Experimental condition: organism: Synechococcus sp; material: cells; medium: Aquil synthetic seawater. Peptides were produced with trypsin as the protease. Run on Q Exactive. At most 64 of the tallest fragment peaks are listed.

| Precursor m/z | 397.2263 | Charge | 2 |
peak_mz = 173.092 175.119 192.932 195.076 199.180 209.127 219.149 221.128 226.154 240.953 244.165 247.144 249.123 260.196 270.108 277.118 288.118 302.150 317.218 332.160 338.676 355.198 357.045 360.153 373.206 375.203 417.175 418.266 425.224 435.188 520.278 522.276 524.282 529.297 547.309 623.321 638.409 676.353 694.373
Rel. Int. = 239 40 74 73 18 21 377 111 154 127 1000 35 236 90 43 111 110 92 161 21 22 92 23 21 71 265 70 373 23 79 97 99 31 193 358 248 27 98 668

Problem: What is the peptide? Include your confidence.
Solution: VFETGIK (near certain, 99%)

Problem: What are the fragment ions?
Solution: 219.15 a2+, 247.14 b2+, 260.20 y2+, 270.11 int. ETG-H2O, 288.12 int. ETG, 317.22 y3+, 418.27 y4+, 435.19 int. FETG, 529.30 y5-H2O+, 547.31 y5+, 694.37 y6+

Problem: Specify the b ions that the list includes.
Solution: b2.

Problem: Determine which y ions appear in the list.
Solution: y2, y3, y4, y5 and y6.

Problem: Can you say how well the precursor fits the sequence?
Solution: The error is -0.1 ppm, given a calculated m/z of 397.2264.

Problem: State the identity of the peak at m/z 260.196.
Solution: m/z 260.196 is assigned as y2+, that is, the last 2 residues (IK), charge 1+.